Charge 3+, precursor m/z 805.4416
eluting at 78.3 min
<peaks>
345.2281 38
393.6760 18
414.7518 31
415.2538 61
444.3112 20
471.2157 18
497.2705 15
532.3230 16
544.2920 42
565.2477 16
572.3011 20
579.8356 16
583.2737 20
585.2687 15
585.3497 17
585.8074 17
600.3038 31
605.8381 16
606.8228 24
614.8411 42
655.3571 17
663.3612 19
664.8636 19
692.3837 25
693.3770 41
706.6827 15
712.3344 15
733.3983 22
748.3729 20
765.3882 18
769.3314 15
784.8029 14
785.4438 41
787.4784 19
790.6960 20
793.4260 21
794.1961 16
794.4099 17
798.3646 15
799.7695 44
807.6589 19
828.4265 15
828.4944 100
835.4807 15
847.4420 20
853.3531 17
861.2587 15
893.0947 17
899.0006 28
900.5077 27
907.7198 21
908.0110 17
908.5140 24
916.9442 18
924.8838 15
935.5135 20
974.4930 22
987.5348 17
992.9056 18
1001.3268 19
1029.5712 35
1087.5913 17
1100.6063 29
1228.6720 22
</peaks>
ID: SIDNGIFVQLVQANSPSSLVGLR - 90%
Molecular formula: C106H176N30O34
Calculated monoisotopic mass: 2413.2965 Da
Precursor error: +2.7 ppm
Matched intensity: 37%
Bond coverage: 8 of 22
Source protein: Syndecan binding protein (SDCBP, A0AAA9SP21)
Position in protein: 193-215
Species: Bos taurus
Neutral mass: 2413.303 Da
Residues whose order the peaks leave open: S1-I6, F7-Q9, N14-S15, P16-V20, G21-R23
Peaks accounted for: 828.4944 -> y8, 799.7695 -> prec-NH3+++, 614.8411 -> y12++, 345.2281 -> y3, 1029.5712 -> y10, 600.3038 -> b6, 414.7518 -> y8++, 1100.6063 -> y11, 899.0006 -> y17-H2O++, 908.5140 -> y17++ iso1, 974.4930 -> b9, 1228.6720 -> y12, 583.2737 -> b6-NH3, 1087.5913 -> b10, 908.0110 -> y17++, 655.3571 -> y13-H2O++, 605.8381 -> y12-H2O++, 828.4265 -> b8-H2O

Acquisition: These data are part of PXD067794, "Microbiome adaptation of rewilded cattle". Species: Bos taurus. Recorded for this sample: material: feces; setting: rewilded free-ranging herd, forest and coastal foraging; extract: microbial cell protein, in-gel tryptic digest. Proteins were proteolysed with trypsin. The instrument used was timsTOF Pro.